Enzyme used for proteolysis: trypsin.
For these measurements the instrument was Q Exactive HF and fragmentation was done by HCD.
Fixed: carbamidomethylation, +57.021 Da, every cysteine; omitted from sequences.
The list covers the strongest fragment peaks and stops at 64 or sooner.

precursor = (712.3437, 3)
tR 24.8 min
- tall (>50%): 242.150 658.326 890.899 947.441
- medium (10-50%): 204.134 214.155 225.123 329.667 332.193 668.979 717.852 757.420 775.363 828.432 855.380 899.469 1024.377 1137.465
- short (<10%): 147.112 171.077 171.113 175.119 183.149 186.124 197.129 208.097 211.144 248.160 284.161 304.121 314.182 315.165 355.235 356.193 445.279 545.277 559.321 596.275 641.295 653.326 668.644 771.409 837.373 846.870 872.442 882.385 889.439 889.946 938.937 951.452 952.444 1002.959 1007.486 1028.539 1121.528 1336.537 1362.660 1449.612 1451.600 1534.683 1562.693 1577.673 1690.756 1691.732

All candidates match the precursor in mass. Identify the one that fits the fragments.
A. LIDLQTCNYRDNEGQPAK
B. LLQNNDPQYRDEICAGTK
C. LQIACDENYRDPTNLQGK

C
b and y ions matched in the spectrum: 4 for A, 4 for B and 17 for C.

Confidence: 0.99
Peak annotations:
y1 147.112
y2-H2O 186.124
y2 204.134
a2 214.155
b2-NH3 225.123
b2 242.150
y3-H2O 314.182
y3-NH3 315.165
y3 332.193
b3 355.235
int NLQ 356.193
y4 445.279
y5 559.321
y11++ 653.326
y12++ 717.852
y7 757.420
y13++ 775.363
b14-NH3++ 837.373
y14-NH3++ 846.870
y14++ 855.380
y8 872.442
y15-NH3++ 882.385
y15++ 890.899
y16-NH3++ 938.937
y16++ 947.441
y17-NH3++ 1002.959
y9 1028.539
b14 1690.756
y14-H2O 1691.732